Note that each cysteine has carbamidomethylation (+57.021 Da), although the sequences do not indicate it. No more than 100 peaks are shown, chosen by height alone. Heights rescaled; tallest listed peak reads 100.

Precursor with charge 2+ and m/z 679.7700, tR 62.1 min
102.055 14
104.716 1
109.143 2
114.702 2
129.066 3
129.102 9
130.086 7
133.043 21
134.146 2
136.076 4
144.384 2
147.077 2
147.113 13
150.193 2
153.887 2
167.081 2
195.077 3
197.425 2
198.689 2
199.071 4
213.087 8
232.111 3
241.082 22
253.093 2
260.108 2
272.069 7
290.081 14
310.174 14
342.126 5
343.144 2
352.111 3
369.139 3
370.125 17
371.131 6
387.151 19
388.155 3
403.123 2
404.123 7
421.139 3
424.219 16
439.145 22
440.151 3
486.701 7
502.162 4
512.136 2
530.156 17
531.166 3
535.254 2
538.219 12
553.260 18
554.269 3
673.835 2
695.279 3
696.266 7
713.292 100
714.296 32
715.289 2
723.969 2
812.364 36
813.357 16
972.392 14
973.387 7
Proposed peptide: QEECVCENYK
Probability correct: 99%
Mods: only the fixed ones | Calculated mass: 1357.5279 Da | Explained intensity: 78% | Bonds covered: 7 of 9 | From protein: Epithelial cell adhesion molecule (EPCAM, P16422) | Observed mass: 1357.525 Da | Residues the ladder does not order: Q1-E3
Labelled peaks:
147.113 y1 +K
310.174 y2 +Y
424.219 y3 +N
553.260 y4 +E
713.292 y5 +C
812.364 y6 +V
972.392 y7 +C
486.701 y7++
387.151 b3 +QEE
129.102 y1-H2O
130.086 y1-NH3
535.254 y4-H2O
695.279 y5-H2O
696.266 y5-NH3
241.082 b2-NH3
369.139 b3-H2O
370.125 b3-NH3
530.156 b4-NH3
232.111 int CV-CO
260.108 int CV
272.069 int EC-H2O
290.081 int EC
404.123 int CEN
102.055 immonium E
133.043 immonium C(cam)
136.076 immonium Y
371.131 b3-NH3 iso1
388.155 b3 iso1
714.296 y5 iso1
973.387 y7 iso1

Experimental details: The analysed material came from Homo sapiens. The sample: strain: MCF7; material: cell line. Which fragmentation method? HCD.